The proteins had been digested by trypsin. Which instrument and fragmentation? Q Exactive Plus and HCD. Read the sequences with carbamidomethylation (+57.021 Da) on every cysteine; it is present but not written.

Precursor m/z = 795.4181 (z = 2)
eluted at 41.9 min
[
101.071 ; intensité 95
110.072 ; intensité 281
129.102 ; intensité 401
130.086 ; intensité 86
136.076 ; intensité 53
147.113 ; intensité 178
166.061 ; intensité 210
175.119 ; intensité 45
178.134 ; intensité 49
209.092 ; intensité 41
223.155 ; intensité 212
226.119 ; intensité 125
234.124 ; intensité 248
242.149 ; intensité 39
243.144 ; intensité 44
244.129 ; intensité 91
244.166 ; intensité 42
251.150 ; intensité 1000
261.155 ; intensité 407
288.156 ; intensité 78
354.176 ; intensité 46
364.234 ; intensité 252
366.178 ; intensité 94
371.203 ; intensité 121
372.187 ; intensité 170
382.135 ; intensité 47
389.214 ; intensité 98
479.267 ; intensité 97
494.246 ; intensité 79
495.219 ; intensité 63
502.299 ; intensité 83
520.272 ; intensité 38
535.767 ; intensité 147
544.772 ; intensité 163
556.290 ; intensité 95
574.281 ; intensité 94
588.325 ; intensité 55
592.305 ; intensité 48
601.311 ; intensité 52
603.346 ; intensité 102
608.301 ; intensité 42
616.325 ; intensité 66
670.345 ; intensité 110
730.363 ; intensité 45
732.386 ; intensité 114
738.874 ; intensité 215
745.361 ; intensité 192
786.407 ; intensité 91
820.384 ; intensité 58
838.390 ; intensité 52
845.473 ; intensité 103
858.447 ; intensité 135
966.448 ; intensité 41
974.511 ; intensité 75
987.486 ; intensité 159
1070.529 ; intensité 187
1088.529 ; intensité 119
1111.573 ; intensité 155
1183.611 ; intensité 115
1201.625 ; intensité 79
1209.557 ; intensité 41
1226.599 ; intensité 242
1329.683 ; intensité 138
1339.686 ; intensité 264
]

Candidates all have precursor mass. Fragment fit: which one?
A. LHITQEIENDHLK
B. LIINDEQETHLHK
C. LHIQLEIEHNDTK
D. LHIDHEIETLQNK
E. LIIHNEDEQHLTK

Which one? D, LHIDHEIETLQNK. b and y ions matched in the spectrum: 7 for A, 2 for B, 7 for C, 26 for D and 2 for E.

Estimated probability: 99%
Matched peaks: 101.071 -> imm Q; 110.072 -> imm H; 129.102 -> y1-H2O; 130.086 -> y1-NH3; 147.113 -> y1; 223.155 -> a2; 242.149 -> int LQ; 243.144 -> y2-H2O; 244.129 -> y2-NH3; 251.150 -> b2; 261.155 -> y2; 364.234 -> b3; 366.178 -> int HID; 371.203 -> y3-H2O; 372.187 -> y3-NH3; 382.135 -> int DHE; 389.214 -> y3; 494.246 -> b8^2; 495.219 -> int IDHE; 502.299 -> y4; 535.767 -> b9-H2O^2; 544.772 -> b9^2; 556.290 -> y9^2; 588.325 -> a5; 592.305 -> b10-H2O^2; 601.311 -> b10^2; 603.346 -> y5; 616.325 -> b5; 670.345 -> y11^2; 730.363 -> y12-NH3^2; 732.386 -> y6; 738.874 -> y12^2; 745.361 -> b6; 786.407 -> precursor-H2O^2; 845.473 -> y7; 858.447 -> b7; 974.511 -> y8; 987.486 -> b8; 1070.529 -> b9-H2O; 1088.529 -> b9; 1111.573 -> y9; 1183.611 -> b10-H2O; 1201.625 -> b10; 1226.599 -> y10; 1329.683 -> b11; 1339.686 -> y11